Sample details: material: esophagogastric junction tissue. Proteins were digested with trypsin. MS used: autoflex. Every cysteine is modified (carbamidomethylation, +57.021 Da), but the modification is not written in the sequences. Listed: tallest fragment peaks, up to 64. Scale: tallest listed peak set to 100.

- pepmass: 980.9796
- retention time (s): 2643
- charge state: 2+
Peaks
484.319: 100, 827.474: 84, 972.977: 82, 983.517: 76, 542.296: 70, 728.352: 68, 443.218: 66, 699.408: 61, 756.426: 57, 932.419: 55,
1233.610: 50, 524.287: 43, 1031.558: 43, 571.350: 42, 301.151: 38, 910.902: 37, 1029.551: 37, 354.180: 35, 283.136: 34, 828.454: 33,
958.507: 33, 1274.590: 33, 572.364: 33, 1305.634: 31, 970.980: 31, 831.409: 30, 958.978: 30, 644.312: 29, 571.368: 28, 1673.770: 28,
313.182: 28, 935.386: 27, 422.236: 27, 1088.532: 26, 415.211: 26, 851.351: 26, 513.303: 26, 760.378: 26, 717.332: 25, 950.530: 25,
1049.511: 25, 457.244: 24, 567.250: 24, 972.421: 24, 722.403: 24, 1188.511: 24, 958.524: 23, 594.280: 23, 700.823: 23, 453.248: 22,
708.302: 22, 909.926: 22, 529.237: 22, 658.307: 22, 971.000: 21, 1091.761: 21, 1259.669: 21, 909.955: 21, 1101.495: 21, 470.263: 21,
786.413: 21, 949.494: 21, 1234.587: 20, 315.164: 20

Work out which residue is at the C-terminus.
R, arginine.

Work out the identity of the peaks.
b4-H2O at 283.14, b4 at 301.15, b5-H2O at 354.18, b6 at 443.22, y4 at 484.32, b7-H2O at 524.29, b7 at 542.30, y5 at 571.35, y13-NH3^2 at 644.31, y6 at 699.41, b9 at 728.35, y7 at 756.43, y8 at 827.47, y19^2 at 909.96, b11 at 932.42, y9 at 958.51, y10 at 1029.55, y12 at 1233.61, b19 at 1673.77

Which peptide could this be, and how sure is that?
AASAAAVDAGM(ox)AMAGQSPVLR
Match probability: 0.99